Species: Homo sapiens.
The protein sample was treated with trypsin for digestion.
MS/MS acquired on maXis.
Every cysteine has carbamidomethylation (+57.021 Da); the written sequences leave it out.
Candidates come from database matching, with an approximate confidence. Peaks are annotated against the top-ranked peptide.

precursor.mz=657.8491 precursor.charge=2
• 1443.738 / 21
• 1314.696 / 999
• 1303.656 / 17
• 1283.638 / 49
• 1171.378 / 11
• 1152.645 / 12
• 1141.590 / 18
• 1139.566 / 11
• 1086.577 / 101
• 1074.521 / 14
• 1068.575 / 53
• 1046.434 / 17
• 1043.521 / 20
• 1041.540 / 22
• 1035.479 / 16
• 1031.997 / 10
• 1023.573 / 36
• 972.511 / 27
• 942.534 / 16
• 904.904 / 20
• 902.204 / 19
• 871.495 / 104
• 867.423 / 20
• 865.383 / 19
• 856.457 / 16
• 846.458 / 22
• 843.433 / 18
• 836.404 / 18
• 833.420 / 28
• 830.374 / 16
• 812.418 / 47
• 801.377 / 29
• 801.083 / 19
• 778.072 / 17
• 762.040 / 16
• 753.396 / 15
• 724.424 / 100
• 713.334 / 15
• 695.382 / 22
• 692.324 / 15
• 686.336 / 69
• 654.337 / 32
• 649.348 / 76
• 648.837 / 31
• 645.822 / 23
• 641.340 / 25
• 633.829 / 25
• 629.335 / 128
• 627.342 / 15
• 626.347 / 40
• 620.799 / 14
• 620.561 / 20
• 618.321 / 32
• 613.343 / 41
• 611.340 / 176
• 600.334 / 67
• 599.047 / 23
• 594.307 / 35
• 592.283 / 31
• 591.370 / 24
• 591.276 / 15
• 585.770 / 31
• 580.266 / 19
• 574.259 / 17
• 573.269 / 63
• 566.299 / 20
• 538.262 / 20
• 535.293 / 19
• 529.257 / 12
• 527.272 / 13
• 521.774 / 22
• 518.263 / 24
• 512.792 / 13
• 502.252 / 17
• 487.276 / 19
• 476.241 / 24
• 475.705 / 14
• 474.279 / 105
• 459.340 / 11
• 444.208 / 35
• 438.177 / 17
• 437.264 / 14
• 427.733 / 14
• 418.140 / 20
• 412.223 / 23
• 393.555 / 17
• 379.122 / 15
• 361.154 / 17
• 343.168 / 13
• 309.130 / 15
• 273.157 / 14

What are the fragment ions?
internal-HGN (309.130) | b3 (343.168) | y7-NH3^2 (427.733) | b4 (444.208) | y4 (474.279) | b5-H2O (573.269) | b5-NH3 (574.259) | b5 (591.276) | y5-NH3 (594.307) | y10^2 (600.334) | y5 (611.340) | precursor-H2O^2 (648.837) | precursor-NH3^2 (649.348) | y6 (724.424) | y7 (871.495) | y9-H2O (1068.575) | y9 (1086.577) | precursor (1314.696)

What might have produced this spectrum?
DINTFIHGNKR [0.99]

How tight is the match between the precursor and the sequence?
The expected m/z is 657.8493, making the error -0.3 ppm.